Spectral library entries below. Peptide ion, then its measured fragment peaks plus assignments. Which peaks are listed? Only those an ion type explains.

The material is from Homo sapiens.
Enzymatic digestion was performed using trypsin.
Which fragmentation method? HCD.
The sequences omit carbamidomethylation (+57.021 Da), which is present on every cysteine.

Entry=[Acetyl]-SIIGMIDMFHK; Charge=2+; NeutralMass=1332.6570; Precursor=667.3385
#Mass|I|ion
102.055|0.063|a1+
104.053|0.029|Imm-M
110.072|0.039|Imm-H
120.081|0.051|Imm-F
129.103|0.054|y1-H2O+
147.113|0.024|y1+
171.113|0.019|int. IG
215.140|1.000|a2+
225.124|0.098|b2-H2O+
243.135|0.490|b2+
266.162|0.042|y2-H2O+
284.173|0.146|y2+
302.153|0.020|int. IGM
338.209|0.015|b3-H2O+
356.221|0.030|b3+
395.229|0.019|b4-H2O+
413.240|0.074|b4+
417.184|0.015|int. GMID
431.243|0.060|y3+
489.732|0.033|y8++
544.281|0.017|b5+
546.273|0.052|y9++
562.282|0.075|y4+
677.310|0.126|y5+
790.395|0.171|y6+
921.435|0.117|y7+
978.456|0.784|y8+
1073.526|0.033|y9-H2O+
1091.542|0.661|y9+
Match confidence: 99%

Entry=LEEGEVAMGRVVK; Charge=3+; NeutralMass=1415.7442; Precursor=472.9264
#Mass|I|ion
102.056|0.459|Imm-E
104.054|0.109|Imm-M
129.103|0.517|y1-H2O+
130.087|0.462|y1-NH3+
143.118|0.068|int. VA-CO
147.113|0.667|y1+
159.077|0.081|int. EG-CO
169.061|0.103|int. EG-H2O
171.114|0.070|int. VA
173.129|0.101|y3++
175.091|0.120|int. AM-CO
187.072|0.369|int. EG
201.124|0.171|int. EV-CO
203.086|0.063|int. AM
215.140|1.000|a2+
229.120|0.111|int. EV
231.097|0.316|int. EE-CO
241.083|0.227|int. EE-H2O
243.135|0.571|b2+
246.182|0.126|y2+
259.093|0.192|int. EE
298.105|0.220|int. EEG-H2O
316.115|0.262|int. EEG
354.167|0.055|b3-H2O+
372.177|0.093|b3+
380.730|0.152|y7++
430.266|0.166|y8++
445.157|0.051|int. EEGE
523.298|0.279|y10++
558.374|0.355|y5+
578.813|0.208|y11-H2O++
587.819|0.450|y11++
643.338|0.162|y12-H2O++
652.340|0.256|y12++
689.417|0.501|y6+
743.428|0.061|y7-NH3+
760.452|0.899|y7+
859.523|0.314|y8+
1045.586|0.111|y10+
Match confidence: 99%

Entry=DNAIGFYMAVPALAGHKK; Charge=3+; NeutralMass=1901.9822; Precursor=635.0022
#Mass|I|ion
120.081|0.021|Imm-F
129.102|0.023|y1-H2O+
136.076|0.075|Imm-Y
147.113|0.019|y1+
186.088|0.015|int. NA
202.083|0.053|a2+
212.067|0.203|b2-H2O+
213.051|0.092|b2-NH3+
230.077|1.000|b2+
267.116|0.015|int. YM-CO
273.120|0.055|a3+
275.208|0.011|y2+
283.104|0.114|b3-H2O+
284.087|0.024|b3-NH3+
295.112|0.021|int. YM
299.173|0.017|int. NAI
301.115|0.992|b3+
311.140|0.010|int. FY
318.181|0.012|int. IGF
366.149|0.046|int. YMA
368.160|0.129|int. GFY
386.204|0.053|a4+
396.186|0.010|b4-H2O+
397.170|0.018|b4-NH3+
411.253|0.013|y8++
414.199|0.085|b4+
465.218|0.013|int. YMAV
469.291|0.038|y4+
499.205|0.019|int. GFYM
513.219|0.013|int. FYMA
540.329|0.048|y5+
547.300|0.022|int. PALAGH
561.831|0.038|y11++
653.414|0.016|y6+
716.890|0.019|y13++
745.405|0.284|y14++
745.905|0.317|y14++ 13C
801.938|0.092|y15++
821.500|0.913|y8+
837.465|0.021|y16++
920.562|0.156|y9+
991.606|0.166|y10+
1122.638|0.073|y11+
Match confidence: 99%